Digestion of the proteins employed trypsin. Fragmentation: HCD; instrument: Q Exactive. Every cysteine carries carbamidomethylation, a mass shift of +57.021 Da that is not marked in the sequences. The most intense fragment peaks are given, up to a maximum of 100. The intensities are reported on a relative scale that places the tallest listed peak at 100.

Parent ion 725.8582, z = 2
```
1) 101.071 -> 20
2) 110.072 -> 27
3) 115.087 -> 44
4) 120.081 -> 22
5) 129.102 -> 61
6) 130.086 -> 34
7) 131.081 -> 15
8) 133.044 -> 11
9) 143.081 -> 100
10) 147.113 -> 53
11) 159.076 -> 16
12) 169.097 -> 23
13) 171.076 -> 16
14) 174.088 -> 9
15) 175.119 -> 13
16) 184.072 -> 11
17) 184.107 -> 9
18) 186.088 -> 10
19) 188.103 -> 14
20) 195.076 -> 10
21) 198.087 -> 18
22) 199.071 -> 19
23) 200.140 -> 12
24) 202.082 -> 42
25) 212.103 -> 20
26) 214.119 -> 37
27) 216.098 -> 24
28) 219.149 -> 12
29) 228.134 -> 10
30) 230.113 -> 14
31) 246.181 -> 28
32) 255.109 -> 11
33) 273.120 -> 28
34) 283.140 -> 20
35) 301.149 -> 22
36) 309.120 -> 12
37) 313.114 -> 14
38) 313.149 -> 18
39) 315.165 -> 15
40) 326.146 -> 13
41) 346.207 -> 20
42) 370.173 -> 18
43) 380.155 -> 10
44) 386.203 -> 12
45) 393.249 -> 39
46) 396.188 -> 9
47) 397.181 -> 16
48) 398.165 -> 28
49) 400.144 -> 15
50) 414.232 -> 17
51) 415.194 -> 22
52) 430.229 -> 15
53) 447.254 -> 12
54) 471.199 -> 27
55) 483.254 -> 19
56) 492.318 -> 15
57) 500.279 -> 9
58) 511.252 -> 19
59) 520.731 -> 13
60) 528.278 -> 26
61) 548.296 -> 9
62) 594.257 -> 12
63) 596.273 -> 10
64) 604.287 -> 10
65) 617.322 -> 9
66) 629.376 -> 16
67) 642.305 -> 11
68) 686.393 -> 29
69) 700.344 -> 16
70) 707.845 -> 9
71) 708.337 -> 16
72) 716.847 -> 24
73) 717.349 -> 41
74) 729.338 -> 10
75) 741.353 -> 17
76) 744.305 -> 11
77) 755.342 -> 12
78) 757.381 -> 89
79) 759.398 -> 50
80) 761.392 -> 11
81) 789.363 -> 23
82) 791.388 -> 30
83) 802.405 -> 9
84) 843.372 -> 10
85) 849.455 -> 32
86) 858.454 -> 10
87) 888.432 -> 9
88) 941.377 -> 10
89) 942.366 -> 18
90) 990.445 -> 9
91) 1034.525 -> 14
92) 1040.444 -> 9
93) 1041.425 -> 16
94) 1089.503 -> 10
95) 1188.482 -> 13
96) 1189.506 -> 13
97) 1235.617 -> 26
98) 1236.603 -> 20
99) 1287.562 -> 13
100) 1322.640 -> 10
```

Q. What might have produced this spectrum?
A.
1) QSGGSGQYGHVFVK - confident, 99%

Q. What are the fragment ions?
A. y1 (147.113); y2 (246.181); y3 (393.249); y4 (492.318); y5 (629.376); y6 (686.393); y7 (849.455); y12 (1235.617); y13 (1322.640); b2 (216.098); b3 (273.120); y1-H2O (129.102); y1-NH3 (130.086); b2-H2O (198.087); b2-NH3 (199.071); b3-H2O (255.109); b4-NH3 (313.114); b5-NH3 (400.144); b10-H2O (941.377); b10-NH3 (942.366); b10-H2O^2+ (471.199); b11-H2O (1040.444); b11-H2O^2+ (520.731); a1 (101.071); a2 (188.103); precursor-H2O^2+ (716.847); precursor-NH3^2+ (717.349); internal SGG-H2O (184.072); internal SGG (202.082); immonium H (110.072); immonium F (120.081)

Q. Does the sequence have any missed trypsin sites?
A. None.

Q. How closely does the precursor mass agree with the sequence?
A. m/z (calc) = 725.8573; error = +1.2 ppm.